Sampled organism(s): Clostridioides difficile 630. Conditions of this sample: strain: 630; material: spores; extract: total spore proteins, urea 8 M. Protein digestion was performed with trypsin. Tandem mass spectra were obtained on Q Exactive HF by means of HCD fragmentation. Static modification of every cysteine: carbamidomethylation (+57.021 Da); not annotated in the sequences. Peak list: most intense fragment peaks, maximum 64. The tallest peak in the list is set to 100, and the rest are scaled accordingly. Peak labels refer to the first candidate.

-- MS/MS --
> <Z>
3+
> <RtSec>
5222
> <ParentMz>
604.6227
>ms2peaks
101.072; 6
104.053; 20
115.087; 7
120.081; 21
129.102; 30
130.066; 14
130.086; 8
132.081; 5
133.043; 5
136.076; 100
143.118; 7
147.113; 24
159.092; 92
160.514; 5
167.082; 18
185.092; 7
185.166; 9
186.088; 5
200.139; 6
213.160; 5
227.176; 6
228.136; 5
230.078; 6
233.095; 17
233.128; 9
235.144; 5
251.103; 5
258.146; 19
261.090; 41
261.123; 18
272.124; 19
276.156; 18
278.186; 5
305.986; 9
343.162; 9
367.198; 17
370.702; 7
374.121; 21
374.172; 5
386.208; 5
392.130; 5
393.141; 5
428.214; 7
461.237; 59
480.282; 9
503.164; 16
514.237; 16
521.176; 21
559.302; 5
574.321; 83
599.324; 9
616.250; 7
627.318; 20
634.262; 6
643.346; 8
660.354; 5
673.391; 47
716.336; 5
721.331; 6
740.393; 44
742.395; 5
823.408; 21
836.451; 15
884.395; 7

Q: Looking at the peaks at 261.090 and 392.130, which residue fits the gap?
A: The spacing of 131.040 matches methionine (M), whose residue mass is 131.040.

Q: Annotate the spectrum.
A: {"y_1+": 147.113, "y_2+": 276.156, "y_4+": 461.237, "y_5+": 574.321, "y_6+": 673.391, "y_7+": 836.451, "b_2+": 261.090, "b_3+": 392.130, "b_4+": 521.176, "b_5+": 634.262, "y_1-H2O+": 129.102, "y_1-NH3+": 130.086, "y_2-H2O+": 258.146, "y_2-NH3++": 130.066, "y_3-H2O+": 386.208, "b_3-H2O+": 374.121, "b_4-H2O+": 503.164, "b_5-H2O+": 616.250, "a_2+": 233.095, "internal-VI-CO": 185.166, "internal-GQ": 186.088, "internal-LN-CO": 200.139, "internal-VI": 213.160, "internal-IL": 227.176, "internal-LN": 228.136, "internal-ND": 230.078, "internal-LND": 343.162, "internal-MEI": 374.172, "internal-NDY": 393.141, "internal-IGQE": 428.214, "Q immonium": 101.072, "M immonium": 104.053, "Y immonium": 136.076}

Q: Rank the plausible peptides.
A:
1. EMMEILNDYVIGQEK (99%)

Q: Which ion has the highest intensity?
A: m/z 136.076 is due to Y immonium, that is, the immonium ion of tyrosine.

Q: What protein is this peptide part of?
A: ATP-dependent Clp protease ATP-binding subunit ClpX (clpX, Q180E8), residues 65 to 79.

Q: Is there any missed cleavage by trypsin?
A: Zero missed sites.